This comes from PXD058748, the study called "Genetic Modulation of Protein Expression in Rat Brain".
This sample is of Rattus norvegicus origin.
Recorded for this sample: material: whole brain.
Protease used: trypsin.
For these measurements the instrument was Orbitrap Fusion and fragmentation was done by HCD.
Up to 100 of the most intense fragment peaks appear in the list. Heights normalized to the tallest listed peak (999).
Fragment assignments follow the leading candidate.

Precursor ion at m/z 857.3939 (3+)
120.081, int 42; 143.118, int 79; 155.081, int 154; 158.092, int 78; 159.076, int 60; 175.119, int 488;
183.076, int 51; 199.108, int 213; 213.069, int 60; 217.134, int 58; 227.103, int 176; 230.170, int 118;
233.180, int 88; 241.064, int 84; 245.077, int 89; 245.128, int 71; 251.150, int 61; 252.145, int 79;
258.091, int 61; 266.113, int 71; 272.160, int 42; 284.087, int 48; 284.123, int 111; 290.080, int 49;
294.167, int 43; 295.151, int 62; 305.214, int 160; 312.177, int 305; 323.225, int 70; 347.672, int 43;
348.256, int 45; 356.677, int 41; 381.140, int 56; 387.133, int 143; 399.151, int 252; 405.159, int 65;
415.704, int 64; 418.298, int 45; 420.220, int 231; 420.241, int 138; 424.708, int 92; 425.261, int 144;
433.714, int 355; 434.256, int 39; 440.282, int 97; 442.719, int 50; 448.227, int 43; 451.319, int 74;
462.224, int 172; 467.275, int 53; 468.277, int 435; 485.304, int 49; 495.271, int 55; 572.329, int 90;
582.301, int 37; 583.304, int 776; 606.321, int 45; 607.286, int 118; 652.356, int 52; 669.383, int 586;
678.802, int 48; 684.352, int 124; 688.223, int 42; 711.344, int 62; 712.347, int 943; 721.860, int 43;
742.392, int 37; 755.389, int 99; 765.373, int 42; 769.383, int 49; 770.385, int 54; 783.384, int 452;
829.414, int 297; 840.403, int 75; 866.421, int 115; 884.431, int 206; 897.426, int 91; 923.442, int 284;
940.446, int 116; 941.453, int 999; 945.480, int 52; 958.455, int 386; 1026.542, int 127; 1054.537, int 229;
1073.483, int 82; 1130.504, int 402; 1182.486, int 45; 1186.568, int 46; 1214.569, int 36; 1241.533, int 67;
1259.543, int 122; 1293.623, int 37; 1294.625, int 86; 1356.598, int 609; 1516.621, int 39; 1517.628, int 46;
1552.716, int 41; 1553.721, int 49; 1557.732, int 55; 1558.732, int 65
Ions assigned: imm. F at 120.081; y1-NH3 at 158.092; TG internal at 159.076; y1 at 175.119; PE-CO internal at 199.108; PF-CO internal at 217.134; PE internal at 227.103; DE internal at 245.077; PF internal at 245.128; LH internal at 251.150; C[+57.0215]P internal at 258.091; PEG-H2O internal at 266.113; TGL internal at 272.160; PEG internal at 284.123; EC[+57.0215] internal at 290.080; y2-H2O at 294.167; y2-NH3 at 295.151; whole tag at 305.214; y2 at 312.177; C[+57.0215]PE internal at 387.133; PEGD internal at 399.151; C[+57.0215]PF internal at 405.159; y3 at 425.261; a1 at 440.282; b1 at 468.277; PFLH internal at 495.271; y4 at 572.329; b2 at 583.304; y5-NH3 at 652.356; y5 at 669.383; y11^2 at 678.802; a3 at 684.352; PEGDEC[+57.0215] internal at 688.223; b3 at 712.347; a4 at 755.389; b4-H2O at 765.373; b4 at 783.384; y6 at 829.414; b5-H2O at 866.421; b5 at 884.431; b6-H2O at 923.442; y7-H2O at 940.446; b6 at 941.453; y7 at 958.455; a7 at 1026.542; b7 at 1054.537; y8 at 1073.483; y9 at 1130.504; a8 at 1186.568; b8 at 1214.569; y10-H2O at 1241.533; y10 at 1259.543; y11 at 1356.598; y12 at 1516.621; y12+i at 1517.628
Proposed sequence: [+304.2071]-YDEATGLC[+57.0215]PEGDEC[+57.0215]PFLHR (0.99)
Modified residues: a TMTpro tag on the N-terminus, carbamidomethylation on C8 and carbamidomethylation on C14; Elemental formula: C104[13C]7H165N27[15N]2O37S2; Precursor error: +2.4 ppm; Share of listed intensity explained: 76%; Bonds covered: 18 of 18; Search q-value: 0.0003; Stretches of unproven order: none